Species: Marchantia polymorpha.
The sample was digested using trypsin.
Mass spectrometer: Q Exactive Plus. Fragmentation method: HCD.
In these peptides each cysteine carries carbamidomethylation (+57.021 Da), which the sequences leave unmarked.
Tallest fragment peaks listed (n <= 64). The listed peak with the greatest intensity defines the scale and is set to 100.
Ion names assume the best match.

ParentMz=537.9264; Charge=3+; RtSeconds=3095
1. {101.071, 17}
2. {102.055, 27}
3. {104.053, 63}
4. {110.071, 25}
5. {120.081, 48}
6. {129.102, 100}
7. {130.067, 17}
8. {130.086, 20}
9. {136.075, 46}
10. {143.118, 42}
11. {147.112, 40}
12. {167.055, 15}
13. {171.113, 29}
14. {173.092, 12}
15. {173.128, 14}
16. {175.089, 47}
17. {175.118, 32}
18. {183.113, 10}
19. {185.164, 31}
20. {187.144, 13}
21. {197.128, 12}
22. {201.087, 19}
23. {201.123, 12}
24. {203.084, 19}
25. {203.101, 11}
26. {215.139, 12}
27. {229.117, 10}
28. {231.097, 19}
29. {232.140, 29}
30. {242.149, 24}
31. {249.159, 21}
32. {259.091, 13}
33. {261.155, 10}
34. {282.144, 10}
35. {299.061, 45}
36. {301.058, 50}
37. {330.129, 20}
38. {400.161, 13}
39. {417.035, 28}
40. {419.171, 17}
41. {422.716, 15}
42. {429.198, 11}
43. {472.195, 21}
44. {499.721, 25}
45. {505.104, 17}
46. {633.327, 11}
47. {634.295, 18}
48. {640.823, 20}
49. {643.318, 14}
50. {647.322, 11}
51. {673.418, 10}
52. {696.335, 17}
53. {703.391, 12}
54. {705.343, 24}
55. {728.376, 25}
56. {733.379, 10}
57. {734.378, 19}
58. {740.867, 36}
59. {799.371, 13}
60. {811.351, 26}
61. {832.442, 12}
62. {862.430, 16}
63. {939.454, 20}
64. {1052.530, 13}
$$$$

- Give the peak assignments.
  {"y1 +K": 147.112, "y2 +N": 261.155, "y6": 696.335, "y7 +D": 811.351, "y8 +K": 939.454, "y9 +I": 1052.530, "y11++ +EV": 640.823, "y12++ +E": 705.343, "y13++ +A": 740.867, "b2 +MA": 203.084, "y1-H2O": 129.102, "y1-NH3": 130.086, "a2": 175.089, "int AEE": 330.129, "int AEEV": 429.198, "imm. E": 102.055, "imm. M": 104.053, "imm. Y": 136.075}

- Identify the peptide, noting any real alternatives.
  MAEEVIKDYANSNK
Chance of being right: 99%

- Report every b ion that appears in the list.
  b2.

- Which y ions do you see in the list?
  y1, y2, y6, y7, y8, y9, y11, y12 and y13.